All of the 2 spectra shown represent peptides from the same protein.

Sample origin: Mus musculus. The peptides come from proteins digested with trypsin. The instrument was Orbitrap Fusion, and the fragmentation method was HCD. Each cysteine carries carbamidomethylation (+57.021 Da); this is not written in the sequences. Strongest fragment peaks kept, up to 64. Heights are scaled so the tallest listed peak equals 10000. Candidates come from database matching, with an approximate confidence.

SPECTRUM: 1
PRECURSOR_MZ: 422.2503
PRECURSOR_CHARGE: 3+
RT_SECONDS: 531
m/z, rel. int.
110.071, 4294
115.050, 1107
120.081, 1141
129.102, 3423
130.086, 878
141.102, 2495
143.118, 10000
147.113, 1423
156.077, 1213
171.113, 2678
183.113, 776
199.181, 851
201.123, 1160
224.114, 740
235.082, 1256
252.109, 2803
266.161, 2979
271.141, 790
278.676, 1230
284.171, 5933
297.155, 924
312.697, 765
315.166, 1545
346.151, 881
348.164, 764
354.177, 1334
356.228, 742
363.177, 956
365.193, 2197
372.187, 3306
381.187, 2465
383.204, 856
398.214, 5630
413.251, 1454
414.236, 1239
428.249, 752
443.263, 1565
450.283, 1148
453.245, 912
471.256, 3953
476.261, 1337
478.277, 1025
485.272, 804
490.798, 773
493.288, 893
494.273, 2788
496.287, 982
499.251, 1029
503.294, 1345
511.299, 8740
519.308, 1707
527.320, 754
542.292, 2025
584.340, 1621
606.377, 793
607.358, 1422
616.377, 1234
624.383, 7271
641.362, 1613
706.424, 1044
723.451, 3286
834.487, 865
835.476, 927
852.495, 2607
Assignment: AVK[+114.0429]EVLLNHK [very strong, 99%]
Annotated peaks: {"143.118": "a2", "511.299": "y4", "624.383": "y5", "284.171": "y2", "398.214": "y3", "110.071": "H immonium", "471.256": "VK[+114.0429]E internal", "129.102": "y1-18", "372.187": "K[+114.0429]E internal", "723.451": "y6", "266.161": "y2-18", "252.109": "NH internal", "494.273": "y4-17", "171.113": "b2", "852.495": "y7", "381.187": "y3-17", "365.193": "LNH internal", "542.292": "b4", "584.340": "K[+114.0429]EVL internal", "641.362": "b5", "413.251": "b3", "147.113": "y1", "607.358": "y5-17", "354.177": "K[+114.0429]E-18 internal", "706.424": "y6-17", "478.277": "LLNH internal", "453.245": "VK[+114.0429]E-18 internal", "493.288": "y4-18", "130.086": "y1-17", "834.487": "y7-18", "312.697": "y5(2+)", "224.114": "NH-28 internal"}

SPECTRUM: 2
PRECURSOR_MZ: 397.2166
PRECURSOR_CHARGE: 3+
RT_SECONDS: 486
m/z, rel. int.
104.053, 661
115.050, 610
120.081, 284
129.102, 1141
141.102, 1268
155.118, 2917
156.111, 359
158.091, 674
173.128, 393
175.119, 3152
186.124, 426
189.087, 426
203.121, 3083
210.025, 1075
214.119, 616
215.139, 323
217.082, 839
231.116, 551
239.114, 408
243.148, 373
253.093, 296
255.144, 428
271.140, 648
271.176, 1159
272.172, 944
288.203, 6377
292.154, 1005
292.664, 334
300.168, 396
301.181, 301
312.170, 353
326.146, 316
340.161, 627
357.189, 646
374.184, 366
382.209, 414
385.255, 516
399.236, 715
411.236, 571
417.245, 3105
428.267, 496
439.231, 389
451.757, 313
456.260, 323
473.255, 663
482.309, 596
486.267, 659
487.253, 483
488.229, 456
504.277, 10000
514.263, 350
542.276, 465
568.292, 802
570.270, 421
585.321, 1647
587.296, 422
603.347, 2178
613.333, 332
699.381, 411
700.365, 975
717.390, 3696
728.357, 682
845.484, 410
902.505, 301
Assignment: VMK[+114.0429]NVSEIR [very strong, 99%]
Annotated peaks: {"504.277": "y4", "288.203": "y2", "717.390": "y6", "175.119": "y1", "417.245": "y3", "203.121": "a2", "603.347": "y5", "271.176": "y2-17", "700.365": "y6-17", "217.082": "SE internal", "399.236": "y3-18", "158.091": "y1-17", "473.255": "b3", "104.053": "M immonium", "486.267": "y4-18", "357.189": "K[+114.0429]N internal", "214.119": "NV internal", "231.116": "b2", "487.253": "y4-17", "488.229": "MK[+114.0429]N internal", "186.124": "NV-28 internal", "189.087": "SE-28 internal", "587.296": "b4", "570.270": "b4-17", "699.381": "y6-18", "374.184": "MK[+114.0429] internal", "456.260": "K[+114.0429]NV internal"}

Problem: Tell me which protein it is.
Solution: Cytochrome P450 2E1 (Cyp2e1, Q05421).

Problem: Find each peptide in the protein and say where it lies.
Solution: AVKEVLLNHK (85-94), VMKNVSEIR (235-243).

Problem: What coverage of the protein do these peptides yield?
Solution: 4% of the protein: 19 of 493 residues.